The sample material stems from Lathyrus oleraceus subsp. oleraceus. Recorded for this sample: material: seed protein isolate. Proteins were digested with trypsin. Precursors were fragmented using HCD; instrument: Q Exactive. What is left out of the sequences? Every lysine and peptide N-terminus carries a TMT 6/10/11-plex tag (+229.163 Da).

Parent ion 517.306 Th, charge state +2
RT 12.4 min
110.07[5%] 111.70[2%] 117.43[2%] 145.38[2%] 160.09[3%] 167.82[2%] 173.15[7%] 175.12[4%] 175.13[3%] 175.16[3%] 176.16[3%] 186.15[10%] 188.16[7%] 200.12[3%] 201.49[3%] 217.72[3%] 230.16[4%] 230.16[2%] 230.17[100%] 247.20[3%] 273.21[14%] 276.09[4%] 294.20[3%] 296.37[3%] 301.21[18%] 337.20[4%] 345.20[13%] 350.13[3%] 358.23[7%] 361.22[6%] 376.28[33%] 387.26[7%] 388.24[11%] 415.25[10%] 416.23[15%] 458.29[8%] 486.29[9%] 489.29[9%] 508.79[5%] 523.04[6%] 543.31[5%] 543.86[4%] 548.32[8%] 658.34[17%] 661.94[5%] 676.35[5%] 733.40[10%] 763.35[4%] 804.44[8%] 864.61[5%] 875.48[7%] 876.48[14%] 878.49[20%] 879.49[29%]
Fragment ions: 376.28 y1 +K, 548.32 y3 +GD, 733.40 y6 +GGA, 301.21 b1 +A, 358.23 b2 +G, 415.25 b3 +G, 486.29 b4 +A, 543.31 b5 +G, 658.34 b6 +D, 273.21 a1, 387.26 a3, 458.29 a4, 508.79 precursor-NH3(2+), 230.17 tag ion
Best candidate: AGGAGDK (confidence 0.98)
Modified residues: only the fixed ones
Calculated monoisotopic mass: 1032.5970 Da
Explained intensity: 50%
Bond coverage: 6 of 6
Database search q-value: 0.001
Neutral mass: 1032.597 Da
Residues the ladder does not order: none